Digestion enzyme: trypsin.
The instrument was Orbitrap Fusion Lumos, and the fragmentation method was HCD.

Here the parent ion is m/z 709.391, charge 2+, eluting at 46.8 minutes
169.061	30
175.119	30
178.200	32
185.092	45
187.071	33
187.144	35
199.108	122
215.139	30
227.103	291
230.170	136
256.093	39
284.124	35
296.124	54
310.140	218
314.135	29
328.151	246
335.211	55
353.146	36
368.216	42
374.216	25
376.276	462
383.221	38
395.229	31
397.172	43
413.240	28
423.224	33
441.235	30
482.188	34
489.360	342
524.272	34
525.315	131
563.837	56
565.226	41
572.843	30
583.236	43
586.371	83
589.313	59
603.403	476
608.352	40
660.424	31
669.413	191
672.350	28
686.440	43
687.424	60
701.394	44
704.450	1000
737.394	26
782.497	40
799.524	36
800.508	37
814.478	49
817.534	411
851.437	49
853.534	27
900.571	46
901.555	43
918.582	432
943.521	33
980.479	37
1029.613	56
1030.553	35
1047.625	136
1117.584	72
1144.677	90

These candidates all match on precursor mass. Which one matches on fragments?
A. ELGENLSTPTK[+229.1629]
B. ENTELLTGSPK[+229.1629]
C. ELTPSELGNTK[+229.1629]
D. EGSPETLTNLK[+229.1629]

Choose D, EGSPETLTNLK[+229.1629].

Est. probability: 99%
Ions assigned:
b_2-H2O: 169.06
int(SP): 185.09
b_2: 187.07
int(TL-CO): 187.14
int(PE-CO): 199.11
int(TL): 215.14
int(PE): 227.10
whole tag: 230.17
b_3-H2O: 256.09
int(SPE-H2O): 296.12
int(PET-H2O): 310.14
int(SPE): 314.14
int(PET): 328.15
b_4-H2O: 353.15
y_1: 376.28
int(PETL): 441.24
b_5-H2O: 482.19
y_2: 489.36
y_8-H2O++: 563.84
y_8++: 572.84
b_6-H2O: 583.24
y_3-NH3: 586.37
y_3: 603.40
y_4-H2O: 686.44
y_4-NH3: 687.42
y_4: 704.45
y_5-H2O: 799.52
y_5-NH3: 800.51
y_5: 817.53
y_6-H2O: 900.57
y_6-NH3: 901.56
y_6: 918.58
y_7-H2O: 1029.61
y_7: 1047.63
y_8: 1144.68